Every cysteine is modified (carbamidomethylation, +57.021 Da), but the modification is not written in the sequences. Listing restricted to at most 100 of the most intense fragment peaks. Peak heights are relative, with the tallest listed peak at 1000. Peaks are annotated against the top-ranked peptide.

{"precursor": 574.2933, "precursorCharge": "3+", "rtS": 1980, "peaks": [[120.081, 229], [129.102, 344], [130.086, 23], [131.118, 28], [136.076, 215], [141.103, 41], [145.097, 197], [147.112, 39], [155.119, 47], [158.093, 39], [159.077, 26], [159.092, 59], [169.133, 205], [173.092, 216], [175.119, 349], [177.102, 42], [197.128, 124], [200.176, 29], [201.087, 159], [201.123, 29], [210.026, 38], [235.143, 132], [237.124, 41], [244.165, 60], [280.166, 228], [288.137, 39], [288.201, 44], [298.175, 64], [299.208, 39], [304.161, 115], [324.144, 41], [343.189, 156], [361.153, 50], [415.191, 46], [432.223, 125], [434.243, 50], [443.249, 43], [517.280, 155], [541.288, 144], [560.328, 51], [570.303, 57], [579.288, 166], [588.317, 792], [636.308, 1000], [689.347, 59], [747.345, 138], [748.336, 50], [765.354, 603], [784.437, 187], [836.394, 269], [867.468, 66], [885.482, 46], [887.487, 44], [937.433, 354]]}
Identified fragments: imm. F at 120.081, b3-H2O++ at 141.103, int TA-CO at 145.097, y1-NH3 at 158.093, int AS at 159.077, int PV-CO at 169.133, int TA at 173.092, y1 at 175.119, int PV at 197.128, a2 at 200.176, int AE at 201.087, int VT at 201.123, int PVT-H2O at 280.166, int PVT at 298.175, b3 at 299.208, y2 at 304.161, b7++ at 343.189, int ASMA at 361.153, y3-NH3 at 415.191, y3 at 432.223, b9-H2O++ at 434.243, b9++ at 443.249, b5 at 517.280, b6-H2O at 570.303, y4 at 579.288, b6 at 588.317, y5 at 636.308, y14++ at 747.345, y6-NH3 at 748.336, y6 at 765.354, b8 at 784.437, y7 at 836.394, b9-H2O at 867.468, b9 at 885.482, y8 at 937.433
Shortlist:
1. KVASMAPVTAEGFQER [near certain]
Modifications: none; Theoretical neutral mass: 1719.8614 Da; Precursor mass error: -1.9 ppm; Backbone bonds with an ion: 13 of 15; Protein: Cytoplasmic 60S subunit biogenesis factor ZNF622 (ZNF622, Q969S3); Protein positions: 35-50; Species: Homo sapiens

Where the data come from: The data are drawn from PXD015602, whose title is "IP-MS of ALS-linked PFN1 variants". The material is from Homo sapiens. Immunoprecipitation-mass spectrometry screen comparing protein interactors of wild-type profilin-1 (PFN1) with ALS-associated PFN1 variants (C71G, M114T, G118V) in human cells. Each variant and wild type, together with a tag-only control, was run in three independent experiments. Digestion: trypsin. Recorded with HCD fragmentation (instrument: Q Exactive).